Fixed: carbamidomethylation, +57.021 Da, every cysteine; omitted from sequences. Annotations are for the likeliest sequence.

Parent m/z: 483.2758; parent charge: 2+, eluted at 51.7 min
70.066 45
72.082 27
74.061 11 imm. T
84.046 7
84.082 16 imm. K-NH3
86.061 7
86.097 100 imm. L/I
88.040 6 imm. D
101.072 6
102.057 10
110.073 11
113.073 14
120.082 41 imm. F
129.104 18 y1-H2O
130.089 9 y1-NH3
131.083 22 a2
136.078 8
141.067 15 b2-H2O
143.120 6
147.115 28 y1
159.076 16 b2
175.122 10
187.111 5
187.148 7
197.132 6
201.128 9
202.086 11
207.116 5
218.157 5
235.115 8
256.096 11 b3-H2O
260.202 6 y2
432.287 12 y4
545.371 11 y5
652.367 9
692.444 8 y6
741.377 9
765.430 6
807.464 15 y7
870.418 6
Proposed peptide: GTDFLTAIK
Certainty: very high
PTMs: none
Molecular formula: C44H72N10O14
Theoretical neutral mass: 964.5229 Da
Explained intensity: 59%
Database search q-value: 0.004
Protein: Tubulin-specific chaperone E (TBCE, Q15813)
Protein positions: 78-86
Species: Homo sapiens
Precursor neutral mass: 964.537 Da
Residues whose order the peaks leave open: G1-T2, T6-A7

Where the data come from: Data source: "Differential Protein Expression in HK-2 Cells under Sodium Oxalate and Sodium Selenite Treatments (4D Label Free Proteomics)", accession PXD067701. The sample was sourced from Homo sapiens. Conditions of this sample: strain: HK-2; material: cells; treatment: sodium oxalate. The proteins had been digested by trypsin. The instrument in this experiment was Q Exactive; ions were fragmented by HCD.